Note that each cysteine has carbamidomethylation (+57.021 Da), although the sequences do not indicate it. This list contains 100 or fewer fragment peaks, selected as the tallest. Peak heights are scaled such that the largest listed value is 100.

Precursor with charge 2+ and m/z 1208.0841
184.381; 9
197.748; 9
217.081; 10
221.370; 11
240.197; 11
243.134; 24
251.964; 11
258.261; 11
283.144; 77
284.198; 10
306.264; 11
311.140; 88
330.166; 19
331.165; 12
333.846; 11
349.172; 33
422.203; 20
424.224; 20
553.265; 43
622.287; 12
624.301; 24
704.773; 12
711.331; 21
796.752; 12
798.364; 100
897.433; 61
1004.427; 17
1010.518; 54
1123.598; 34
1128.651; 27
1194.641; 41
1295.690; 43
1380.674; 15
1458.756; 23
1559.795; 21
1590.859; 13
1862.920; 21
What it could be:
  FYLESSETYTALLVSSAGFSDK (confidence 0.99)
Theoretical neutral mass: 2414.1529 Da; Precursor error: +0.3 ppm; Explained intensity: 79%; Bonds covered: 15 of 21; From protein: Carboxypeptidase-like regulatory domain-containing protein (Fjoh_1476, A5FJW3); Residues: 67-88; Protein's organism: Flavobacterium johnsoniae; Residues the ladder does not order: F1-Y2, S5-E7, G18-F19, S20-K22
What each peak is: 217.081 internal ES | 243.134 internal LE | 283.144 a2 | 311.140 b2 | 330.166 internal LES | 331.165 y3-H2O | 349.172 y3 | 424.224 b3 | 553.265 b4 | 622.287 b5-H2O | 624.301 y6 | 711.331 y7 | 798.364 y8 | 897.433 y9 | 1010.518 y10 | 1123.598 y11 | 1194.641 y12 | 1295.690 y13 | 1458.756 y14 | 1559.795 y15 | 1862.920 b17

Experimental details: Species of origin: Flavobacterium johnsoniae UW101. Conditions of this sample: strain: UW101; extract: SDS-PAGE gel bands, trypsin digest. The protein sample was treated with trypsin for digestion. Mass spectrometer: Orbitrap Fusion Lumos.